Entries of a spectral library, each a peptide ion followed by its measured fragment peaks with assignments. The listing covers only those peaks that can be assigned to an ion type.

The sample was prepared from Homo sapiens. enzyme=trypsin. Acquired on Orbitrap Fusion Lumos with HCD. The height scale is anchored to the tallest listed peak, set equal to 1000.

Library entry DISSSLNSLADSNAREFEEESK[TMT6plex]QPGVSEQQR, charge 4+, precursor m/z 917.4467
{1147.236, 477} y29+++ isotope
{1146.905, 137} y29+++
{1118.223, 250} y28+++ isotope
{1117.886, 80} y28+++
{1088.877, 61} y27+++
{1059.883, 68} y26+++
{1022.505, 477} y25+++ isotope
{1022.171, 136} y25+++
{1004.009, 49} y15++
{984.490, 277} y24+++ isotope
{984.153, 97} y24+++
{955.480, 149} b24+++
{955.138, 67} y23+++
{900.461, 227} y8
{883.428, 40} y8-NH3
{865.954, 48} y13++
{855.764, 382} y20+++ isotope
{855.429, 144} y20+++
{801.435, 50} y12++
{736.910, 89} y11++
{647.311, 44} y5
{472.207, 50} b5-H2O
{431.239, 62} y3
{385.173, 56} b4-H2O
{316.151, 85} b3
{315.167, 44} internal-SLN
{298.141, 90} b3-H2O
{297.156, 38} internal-SLN-H2O
{230.171, 152} tag ion
{229.119, 148} b2
{201.123, 1000} a2
{175.119, 77} y1
Chance of being right: 99%